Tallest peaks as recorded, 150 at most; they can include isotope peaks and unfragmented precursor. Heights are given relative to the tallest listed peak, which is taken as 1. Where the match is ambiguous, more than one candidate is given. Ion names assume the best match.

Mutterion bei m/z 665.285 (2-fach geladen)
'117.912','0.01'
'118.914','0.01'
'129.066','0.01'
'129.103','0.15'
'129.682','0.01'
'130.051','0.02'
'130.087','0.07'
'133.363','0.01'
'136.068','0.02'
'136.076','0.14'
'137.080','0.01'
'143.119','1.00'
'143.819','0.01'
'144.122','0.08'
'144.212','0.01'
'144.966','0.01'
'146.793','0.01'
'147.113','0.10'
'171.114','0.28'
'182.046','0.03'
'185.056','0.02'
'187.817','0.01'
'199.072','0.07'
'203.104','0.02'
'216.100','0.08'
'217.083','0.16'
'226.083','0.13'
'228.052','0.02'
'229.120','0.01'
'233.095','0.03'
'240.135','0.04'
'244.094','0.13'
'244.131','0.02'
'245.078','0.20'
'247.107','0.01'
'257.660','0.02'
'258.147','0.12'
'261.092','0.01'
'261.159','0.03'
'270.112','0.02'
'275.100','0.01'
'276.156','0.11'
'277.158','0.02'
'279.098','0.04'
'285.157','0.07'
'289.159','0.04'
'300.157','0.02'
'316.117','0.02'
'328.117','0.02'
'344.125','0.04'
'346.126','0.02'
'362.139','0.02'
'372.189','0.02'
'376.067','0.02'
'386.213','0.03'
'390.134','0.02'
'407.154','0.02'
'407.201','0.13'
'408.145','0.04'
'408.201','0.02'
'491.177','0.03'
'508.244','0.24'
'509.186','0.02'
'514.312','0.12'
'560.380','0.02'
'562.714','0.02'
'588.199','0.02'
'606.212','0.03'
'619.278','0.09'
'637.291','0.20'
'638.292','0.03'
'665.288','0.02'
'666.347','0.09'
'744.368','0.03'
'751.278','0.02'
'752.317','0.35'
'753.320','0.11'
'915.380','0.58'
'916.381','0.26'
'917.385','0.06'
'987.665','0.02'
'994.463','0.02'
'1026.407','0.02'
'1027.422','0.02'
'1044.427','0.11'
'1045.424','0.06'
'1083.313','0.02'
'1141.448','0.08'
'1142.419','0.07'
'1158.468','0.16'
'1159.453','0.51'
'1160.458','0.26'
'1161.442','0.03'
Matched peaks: {"147.113": "y1", "276.156": "y2", "407.201": "y3", "508.244": "y4", "637.291": "y5", "752.317": "y6", "915.380": "y7", "1044.427": "y8", "1159.453": "y9", "171.114": "b2", "129.103": "y1-H2O", "130.087": "y1-NH3", "619.278": "y5-H2O", "1026.407": "y8-H2O", "1141.448": "y9-H2O", "1142.419": "y9-NH3", "143.119": "a2", "258.147": "a3", "217.083": "N(deam)E-CO internal", "233.095": "TM internal", "245.078": "N(deam)E internal", "261.092": "ME internal", "279.098": "YD internal", "328.117": "DET-H2O internal", "346.126": "DET internal", "362.139": "ETM internal", "390.134": "N(deam)EY-H2O internal", "408.145": "N(deam)EY internal", "136.076": "imm Y", "137.080": "imm Y M+1", "144.122": "a2 M+1", "277.158": "y2 M+1", "408.201": "y3 M+1", "638.292": "y5 M+1", "753.320": "y6 M+1", "916.381": "y7 M+1", "917.385": "y7 M+2", "1045.424": "y8 M+1", "1160.458": "y9 M+1"}
Best match: AVN(deam)EYDETMEK [low, 50%]; else AVNEYDETMEK picked at isotope +1 [very low, 35%]
The 1 Da shift has two readings: isotope or deamidation.
Precursor neutral mass: 1328.555 Da

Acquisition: Taxonomy: Homo sapiens. The peptides result from digestion with trypsin. Fragmentation method: HCD.